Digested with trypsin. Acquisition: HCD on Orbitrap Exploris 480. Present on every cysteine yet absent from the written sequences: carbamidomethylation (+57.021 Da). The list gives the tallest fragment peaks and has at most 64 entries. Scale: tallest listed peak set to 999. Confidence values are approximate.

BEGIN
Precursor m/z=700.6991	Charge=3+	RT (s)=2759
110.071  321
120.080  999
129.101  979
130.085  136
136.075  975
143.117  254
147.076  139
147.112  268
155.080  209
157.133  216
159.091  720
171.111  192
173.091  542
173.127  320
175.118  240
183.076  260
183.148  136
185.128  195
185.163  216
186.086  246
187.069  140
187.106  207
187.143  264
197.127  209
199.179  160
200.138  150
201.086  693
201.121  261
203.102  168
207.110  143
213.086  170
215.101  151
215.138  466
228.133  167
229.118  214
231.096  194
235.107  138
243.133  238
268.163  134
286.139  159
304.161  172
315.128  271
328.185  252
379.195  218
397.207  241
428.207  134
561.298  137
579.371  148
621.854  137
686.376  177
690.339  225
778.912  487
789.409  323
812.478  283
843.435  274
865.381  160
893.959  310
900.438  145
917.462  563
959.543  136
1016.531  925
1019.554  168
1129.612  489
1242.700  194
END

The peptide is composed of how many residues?
Peptide length = 18 residues.

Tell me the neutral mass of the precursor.
Using (m/z − 1.00728) × 3, the mass is 2099.075 Da.

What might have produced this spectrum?
EAITEGQELIVQVEKEER
Conf.: 99%

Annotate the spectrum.
1016.531 = y8, 201.086 = b2, 917.462 = y7, 173.091 = a2, 1129.612 = y9, 778.912 = y13++, 789.409 = y6, 893.959 = y15++, 843.435 = y14++, 315.128 = internal EGQ, 183.076 = b2-H2O, 397.207 = b4-H2O, 175.118 = y1, 690.339 = y5, 1242.700 = y10, 686.376 = y11++, 304.161 = y2, 900.438 = y7-NH3, 621.854 = y10++, 561.298 = y4

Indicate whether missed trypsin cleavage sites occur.
After K15; 1 in total.

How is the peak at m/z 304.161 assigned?
m/z 304.161 is identified as y2, representing the last 2 residues (ER), charge 1+.

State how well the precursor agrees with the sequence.
Compared with the calculated m/z (700.6988), the error amounts to +0.4 ppm.